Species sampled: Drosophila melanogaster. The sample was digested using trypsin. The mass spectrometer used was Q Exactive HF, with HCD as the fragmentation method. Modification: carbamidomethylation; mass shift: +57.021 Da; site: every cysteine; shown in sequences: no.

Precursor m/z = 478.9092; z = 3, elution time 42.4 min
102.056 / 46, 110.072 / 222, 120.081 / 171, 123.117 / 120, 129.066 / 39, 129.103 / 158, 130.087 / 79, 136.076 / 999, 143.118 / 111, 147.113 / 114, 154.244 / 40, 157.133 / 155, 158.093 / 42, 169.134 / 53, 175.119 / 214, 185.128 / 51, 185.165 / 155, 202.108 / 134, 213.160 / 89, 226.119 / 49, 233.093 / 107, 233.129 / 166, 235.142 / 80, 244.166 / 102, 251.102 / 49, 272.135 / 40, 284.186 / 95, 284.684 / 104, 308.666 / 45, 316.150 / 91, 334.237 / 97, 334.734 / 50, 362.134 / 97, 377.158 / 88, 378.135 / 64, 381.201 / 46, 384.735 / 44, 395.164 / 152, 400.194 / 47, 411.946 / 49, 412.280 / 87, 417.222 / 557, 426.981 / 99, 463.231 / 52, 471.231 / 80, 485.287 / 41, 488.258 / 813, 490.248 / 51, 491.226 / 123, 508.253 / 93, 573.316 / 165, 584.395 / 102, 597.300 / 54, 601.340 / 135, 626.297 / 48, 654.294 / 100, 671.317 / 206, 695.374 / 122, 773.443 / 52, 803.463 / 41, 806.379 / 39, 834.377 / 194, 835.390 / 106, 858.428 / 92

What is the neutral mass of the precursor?
Take the m/z, subtract 1.00728, multiply what remains by 3, and you get 1433.706 Da.

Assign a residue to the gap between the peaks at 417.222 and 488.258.
Here the gap is 71.036, a match for alanine (A) with its residue mass of 71.037.

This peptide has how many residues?
Length: 12 residues.

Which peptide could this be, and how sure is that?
{"QEHIYYIAGANR": "confident"}

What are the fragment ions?
ion	m/z
imm. E	102.056
imm. H	110.072
internal-AG	129.066
imm. Y	136.076
internal-IA-CO	157.133
y1-NH3	158.093
y1	175.119
internal-IA	185.128
y2-NH3	272.135
b3-H2O	377.158
b3-NH3	378.135
b3	395.164
y4-NH3	400.194
y4	417.222
y5-NH3	471.231
y5	488.258
b4-H2O	490.248
b4-NH3	491.226
b4	508.253
y6	601.340
b5-NH3	654.294
b5	671.317
a6	806.379
b6	834.377

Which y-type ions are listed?
y1, y4, y5 and y6.

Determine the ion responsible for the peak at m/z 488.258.
At m/z 488.258: y5, corresponding to the last 5 residues (AGANR), charge 1+.

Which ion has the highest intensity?
The peak at m/z 136.076 is imm. Y: the immonium ion of tyrosine.

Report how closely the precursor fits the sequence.
From the calculated m/z, 478.9090, an error of +0.4 ppm follows.